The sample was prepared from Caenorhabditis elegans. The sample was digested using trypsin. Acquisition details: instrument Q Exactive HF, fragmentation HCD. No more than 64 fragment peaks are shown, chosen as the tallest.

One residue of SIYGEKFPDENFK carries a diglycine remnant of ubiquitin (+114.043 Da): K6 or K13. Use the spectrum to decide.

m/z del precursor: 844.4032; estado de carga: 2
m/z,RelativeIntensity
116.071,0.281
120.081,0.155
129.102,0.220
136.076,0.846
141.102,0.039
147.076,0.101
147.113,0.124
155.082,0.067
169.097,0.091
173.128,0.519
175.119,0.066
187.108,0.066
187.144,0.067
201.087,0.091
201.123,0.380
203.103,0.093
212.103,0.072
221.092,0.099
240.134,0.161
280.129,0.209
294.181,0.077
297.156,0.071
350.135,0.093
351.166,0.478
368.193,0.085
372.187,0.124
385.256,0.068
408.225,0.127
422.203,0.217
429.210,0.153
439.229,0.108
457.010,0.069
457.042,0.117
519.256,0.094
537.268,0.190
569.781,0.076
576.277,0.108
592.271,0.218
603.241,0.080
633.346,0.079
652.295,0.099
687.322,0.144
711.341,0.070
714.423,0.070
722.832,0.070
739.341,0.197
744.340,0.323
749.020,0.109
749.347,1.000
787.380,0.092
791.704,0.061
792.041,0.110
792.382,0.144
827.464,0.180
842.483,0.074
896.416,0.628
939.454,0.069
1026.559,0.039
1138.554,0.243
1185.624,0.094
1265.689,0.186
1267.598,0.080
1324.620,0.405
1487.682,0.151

K6 fits y4 at 537.268, y6 at 749.347 and y7 at 896.416; the alternative, K13, fails to. With the modification at K6, the peptide reads SIYGEK[+114.0429]FPDENFK.

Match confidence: confident, 99%
Peak identities: y1 147.113, y2 294.181, y3 408.225, y4 537.268, y5 652.295, y6 749.347, y7 896.416, y8 1138.554, y8++ 569.781, y9 1267.598, y10 1324.620, y11 1487.682, y11++ 744.340, b2 201.123, b7 939.454, b9++ 576.277, y1-H2O 129.102, y4-H2O 519.256, a2 173.128, YG internal 221.092, YGE internal 350.135, EK[+114.0429] internal 372.187, GEK[+114.0429] internal 429.210, YGEK[+114.0429] internal 592.271, PDENF internal 603.241, imm(F) 120.081, imm(Y) 136.076